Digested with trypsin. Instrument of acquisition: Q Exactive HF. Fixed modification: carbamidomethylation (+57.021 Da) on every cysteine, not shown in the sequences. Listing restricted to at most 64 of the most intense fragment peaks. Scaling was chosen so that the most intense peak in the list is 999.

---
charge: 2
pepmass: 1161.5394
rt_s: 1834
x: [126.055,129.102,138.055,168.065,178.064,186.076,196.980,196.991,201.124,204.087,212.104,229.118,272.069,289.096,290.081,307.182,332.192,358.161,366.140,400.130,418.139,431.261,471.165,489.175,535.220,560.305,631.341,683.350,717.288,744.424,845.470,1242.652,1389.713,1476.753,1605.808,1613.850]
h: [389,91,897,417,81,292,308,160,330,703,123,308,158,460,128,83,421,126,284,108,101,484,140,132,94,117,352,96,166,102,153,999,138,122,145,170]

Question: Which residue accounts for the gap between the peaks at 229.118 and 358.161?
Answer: Measured gap 129.043 versus residue mass 129.043: a match to glutamate (E).

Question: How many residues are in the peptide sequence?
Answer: Residue count: 20.

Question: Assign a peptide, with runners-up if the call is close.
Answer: {"DIECQAESFPNWTLAQ[Deamidated]VGQK": "99%"}

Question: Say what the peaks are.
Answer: 332.19 (y3), 431.26 (y4), 560.31 (y5), 631.34 (y6), 744.42 (y7), 845.47 (y8), 1242.65 (y11), 1389.71 (y12), 1476.75 (y13), 1605.81 (y14), 229.12 (b2), 358.16 (b3), 717.29 (b6), 129.10 (y1-H2O), 201.12 (a2), 212.10 (internal PN), 272.07 (internal EC-H2O), 289.10 (internal CQ), 290.08 (internal EC), 400.13 (internal ECQ-H2O), 418.14 (internal ECQ), 489.18 (internal ECQA), 683.35 (internal PNWTLA)